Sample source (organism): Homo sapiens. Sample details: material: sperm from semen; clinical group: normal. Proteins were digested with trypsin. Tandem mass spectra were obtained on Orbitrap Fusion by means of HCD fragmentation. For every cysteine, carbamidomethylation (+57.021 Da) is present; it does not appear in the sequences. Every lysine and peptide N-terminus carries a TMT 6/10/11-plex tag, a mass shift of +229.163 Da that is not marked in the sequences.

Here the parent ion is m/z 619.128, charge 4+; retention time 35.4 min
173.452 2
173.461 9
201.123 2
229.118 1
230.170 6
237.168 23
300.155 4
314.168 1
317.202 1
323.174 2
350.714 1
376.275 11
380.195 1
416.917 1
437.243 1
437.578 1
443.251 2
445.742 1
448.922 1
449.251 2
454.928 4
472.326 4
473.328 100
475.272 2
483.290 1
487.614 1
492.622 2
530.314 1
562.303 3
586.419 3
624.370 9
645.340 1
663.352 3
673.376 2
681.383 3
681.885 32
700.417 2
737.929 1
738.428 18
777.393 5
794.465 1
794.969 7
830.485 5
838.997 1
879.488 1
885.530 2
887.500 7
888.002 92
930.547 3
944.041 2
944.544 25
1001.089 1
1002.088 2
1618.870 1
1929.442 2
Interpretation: SASSTNLKDILADLIPK (99%)
Modifications: only the fixed ones
Formula: C102[13C]12H196N23[15N]3O33
Monoisotopic mass: 2472.4772 Da
Matched intensity: 84%
Cleavages seen: 14 of 16
Organism: Homo sapiens
Measured neutral mass: 2472.483 Da
Fragment matches: internal DI-CO (201.123) | internal DI (229.118) | intact tag (230.170) | y_2++ (237.168) | internal LAD (300.155) | b_1+ (317.202) | y_1+ (376.275) | y_2+ (473.328) | b_3+ (475.272) | b_4+ (562.303) | b_8++ (624.370) | b_5-H2O+ (645.340) | b_5+ (663.352) | b_9-NH3++ (673.376) | b_9++ (681.885) | internal NLKD (700.417) | b_10++ (738.428) | b_6+ (777.393) | b_11++ (794.969) | b_12++ (830.485) | b_13-NH3++ (879.488) | b_13++ (888.002) | b_14++ (944.544) | b_15++ (1001.089)